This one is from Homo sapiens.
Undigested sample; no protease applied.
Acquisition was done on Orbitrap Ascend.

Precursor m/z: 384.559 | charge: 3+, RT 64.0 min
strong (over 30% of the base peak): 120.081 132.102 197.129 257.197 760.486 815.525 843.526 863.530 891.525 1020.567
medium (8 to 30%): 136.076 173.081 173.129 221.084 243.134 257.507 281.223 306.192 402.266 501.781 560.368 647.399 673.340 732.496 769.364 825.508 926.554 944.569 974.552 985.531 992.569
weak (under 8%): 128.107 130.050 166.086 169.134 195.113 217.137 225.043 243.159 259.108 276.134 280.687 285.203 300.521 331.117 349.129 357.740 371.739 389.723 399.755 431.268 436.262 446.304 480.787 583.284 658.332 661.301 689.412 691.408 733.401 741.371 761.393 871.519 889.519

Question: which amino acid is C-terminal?
Leucine or isoleucine [L/I].

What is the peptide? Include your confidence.
RKFKSLMEL 99%

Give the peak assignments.
b7 = 891.525; immonium F = 120.081; a7 = 863.530; b6 = 760.486; y1 = 132.102; b8 = 1020.567; y2-H2O = 243.134; a8 = 992.569; b8-H2O++ = 501.781; b4 = 560.368; b5 = 647.399; b4++ = 280.687; b2 = 285.203; b6-H2O++ = 371.739

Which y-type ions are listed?
y1.

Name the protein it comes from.
Guanine nucleotide exchange factor VAV3 (VAV3, Q9UKW4), residues 734 to 742.

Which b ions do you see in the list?
b2, b4, b5, b6, b7 and b8.

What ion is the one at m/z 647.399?
That's b5 at m/z 647.399, in other words the first 5 residues (RKFKS), charge 1+.